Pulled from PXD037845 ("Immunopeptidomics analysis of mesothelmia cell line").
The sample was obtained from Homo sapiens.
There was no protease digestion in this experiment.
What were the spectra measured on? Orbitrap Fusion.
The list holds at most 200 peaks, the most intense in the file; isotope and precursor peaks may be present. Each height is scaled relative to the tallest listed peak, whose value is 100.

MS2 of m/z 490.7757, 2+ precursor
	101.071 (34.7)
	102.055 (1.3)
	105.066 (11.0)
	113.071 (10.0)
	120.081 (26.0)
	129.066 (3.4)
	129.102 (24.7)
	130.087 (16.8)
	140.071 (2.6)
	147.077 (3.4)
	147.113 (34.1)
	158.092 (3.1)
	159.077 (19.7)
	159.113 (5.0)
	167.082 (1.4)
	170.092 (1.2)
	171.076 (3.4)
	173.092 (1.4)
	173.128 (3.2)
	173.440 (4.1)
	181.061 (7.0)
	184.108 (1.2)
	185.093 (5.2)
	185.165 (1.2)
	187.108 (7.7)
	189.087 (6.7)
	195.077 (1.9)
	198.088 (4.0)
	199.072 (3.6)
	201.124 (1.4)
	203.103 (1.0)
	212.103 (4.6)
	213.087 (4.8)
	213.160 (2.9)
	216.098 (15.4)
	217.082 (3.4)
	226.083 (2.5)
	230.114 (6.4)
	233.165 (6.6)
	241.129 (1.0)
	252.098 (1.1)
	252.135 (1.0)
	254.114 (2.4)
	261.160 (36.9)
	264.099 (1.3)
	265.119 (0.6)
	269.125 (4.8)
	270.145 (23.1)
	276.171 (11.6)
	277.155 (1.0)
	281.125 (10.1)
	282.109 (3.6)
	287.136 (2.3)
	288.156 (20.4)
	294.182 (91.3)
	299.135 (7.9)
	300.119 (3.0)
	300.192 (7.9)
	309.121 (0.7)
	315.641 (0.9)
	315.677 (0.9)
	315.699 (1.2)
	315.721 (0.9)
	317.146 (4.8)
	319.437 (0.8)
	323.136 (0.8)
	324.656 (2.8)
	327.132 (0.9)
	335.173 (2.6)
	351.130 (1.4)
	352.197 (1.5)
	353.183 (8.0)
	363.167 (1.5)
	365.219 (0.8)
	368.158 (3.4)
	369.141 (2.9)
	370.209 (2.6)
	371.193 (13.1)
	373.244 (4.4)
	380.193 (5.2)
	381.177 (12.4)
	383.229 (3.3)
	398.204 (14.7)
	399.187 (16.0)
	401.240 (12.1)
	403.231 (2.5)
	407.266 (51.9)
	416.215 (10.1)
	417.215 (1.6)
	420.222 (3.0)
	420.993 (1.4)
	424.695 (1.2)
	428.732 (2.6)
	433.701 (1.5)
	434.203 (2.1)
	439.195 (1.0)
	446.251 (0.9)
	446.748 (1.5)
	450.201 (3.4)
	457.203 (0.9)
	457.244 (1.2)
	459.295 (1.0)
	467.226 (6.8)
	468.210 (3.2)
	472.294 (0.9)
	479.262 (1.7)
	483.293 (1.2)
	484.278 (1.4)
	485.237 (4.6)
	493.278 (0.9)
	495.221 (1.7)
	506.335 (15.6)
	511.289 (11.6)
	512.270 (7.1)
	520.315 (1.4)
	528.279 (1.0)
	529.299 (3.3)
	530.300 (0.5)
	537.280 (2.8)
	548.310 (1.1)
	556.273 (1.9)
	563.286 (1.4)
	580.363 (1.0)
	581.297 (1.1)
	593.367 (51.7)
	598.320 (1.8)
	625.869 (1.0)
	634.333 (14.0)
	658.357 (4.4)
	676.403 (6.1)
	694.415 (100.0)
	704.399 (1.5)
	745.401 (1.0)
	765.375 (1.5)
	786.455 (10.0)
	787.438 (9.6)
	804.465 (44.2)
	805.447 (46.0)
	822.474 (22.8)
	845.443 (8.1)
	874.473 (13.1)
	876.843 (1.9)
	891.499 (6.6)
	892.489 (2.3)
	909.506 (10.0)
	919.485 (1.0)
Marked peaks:
m/z 147.113: y1
m/z 294.182: y2
m/z 407.266: y3
m/z 506.335: y4
m/z 593.367: y5
m/z 694.415: y6
m/z 822.474: y7
m/z 909.506: y8
m/z 159.077: b2
m/z 287.136: b3
m/z 129.102: y1-H2O
m/z 130.087: y1-NH3
m/z 276.171: y2-H2O
m/z 277.155: y2-NH3
m/z 676.403: y6-H2O
m/z 804.465: y7-H2O
m/z 805.447: y7-NH3
m/z 403.231: y7-NH3++
m/z 891.499: y8-H2O
m/z 446.251: y8-H2O++
m/z 446.748: y8-NH3++
m/z 269.125: b3-H2O
m/z 457.203: b5-H2O
m/z 556.273: b6-H2O
m/z 159.113: int SV-CO
m/z 171.076: int TS-H2O
m/z 185.165: int VI-CO
m/z 187.108: int SV
m/z 189.087: int TS
m/z 198.088: int SQ-H2O
m/z 212.103: int QT-H2O
m/z 213.160: int VI
m/z 216.098: int SQ
m/z 230.114: int QT
m/z 233.165: int IF-CO
m/z 261.160: int IF
m/z 270.145: int TSV-H2O
m/z 288.156: int TSV
m/z 299.135: int SQT-H2O
m/z 300.192: int SVI
m/z 317.146: int SQT
m/z 401.240: int TSVI
m/z 416.215: int QTSV
m/z 101.071: immonium Q
m/z 120.081: immonium F
m/z 417.215: int QTSV M+1
Top candidate: ASQTSVIFK
Confidence: 99%
Molecular formula: C44H73N11O14
Calculated monoisotopic mass: 979.5338 Da
Bond coverage: 8 of 8
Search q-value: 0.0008
Protein: Zinc finger protein basonuclin-1 (BNC1, Q01954)
Residues: 814-822
Residues whose order the peaks leave open: none